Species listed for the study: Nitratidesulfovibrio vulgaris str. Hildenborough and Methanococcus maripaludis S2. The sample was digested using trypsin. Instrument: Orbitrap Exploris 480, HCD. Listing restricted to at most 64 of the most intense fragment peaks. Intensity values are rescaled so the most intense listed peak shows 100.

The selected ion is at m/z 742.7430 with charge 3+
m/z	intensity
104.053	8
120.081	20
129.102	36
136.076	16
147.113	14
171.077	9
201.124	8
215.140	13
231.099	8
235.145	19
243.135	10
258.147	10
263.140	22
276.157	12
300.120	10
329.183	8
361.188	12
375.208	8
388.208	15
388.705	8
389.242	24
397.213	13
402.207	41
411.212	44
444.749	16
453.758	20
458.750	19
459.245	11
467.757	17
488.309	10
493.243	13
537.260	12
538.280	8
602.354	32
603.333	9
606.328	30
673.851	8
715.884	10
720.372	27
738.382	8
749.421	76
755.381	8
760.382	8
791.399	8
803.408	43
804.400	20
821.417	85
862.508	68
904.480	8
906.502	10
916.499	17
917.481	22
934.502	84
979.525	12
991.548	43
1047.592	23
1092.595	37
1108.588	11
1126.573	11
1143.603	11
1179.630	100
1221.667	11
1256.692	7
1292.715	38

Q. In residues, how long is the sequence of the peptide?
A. Length: 20 residues.

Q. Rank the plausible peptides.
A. SGKGYLNTLISTELFNVLEK [0.99]

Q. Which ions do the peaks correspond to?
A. 120.08 immonium F; 129.10 y1-H2O+; 136.08 immonium Y; 147.11 y1+; 201.12 internal IS; 215.14 internal TL; 231.10 internal TE; 243.14 internal EL; 258.15 y2-H2O+; 276.16 y2+; 329.18 internal LNT; 361.19 internal FNV; 389.24 y3+; 402.21 b8-H2O++; 411.21 b8++; 458.75 b9-H2O++; 459.25 b9-NH3++; 467.76 b9++; 488.31 y4+; 493.24 b5+; 602.35 y5+; 606.33 b6+; 673.85 b13-H2O++; 720.37 b7+; 749.42 y6+; 803.41 b8-H2O+; 804.40 b8-NH3+; 821.42 b8+; 862.51 y7+; 906.50 a9+; 916.50 b9-H2O+; 917.48 b9-NH3+; 934.50 b9+; 991.55 y8+; 1047.59 b10+; 1092.60 y9+; 1179.63 y10+; 1292.72 y11+

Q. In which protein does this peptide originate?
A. Phosphoribosylaminoimidazole-succinocarboxamide synthase (purC, Q6LZT3, Methanococcus maripaludis), residues 53 to 72.

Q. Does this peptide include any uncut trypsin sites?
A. The sequence shows 1: after K3.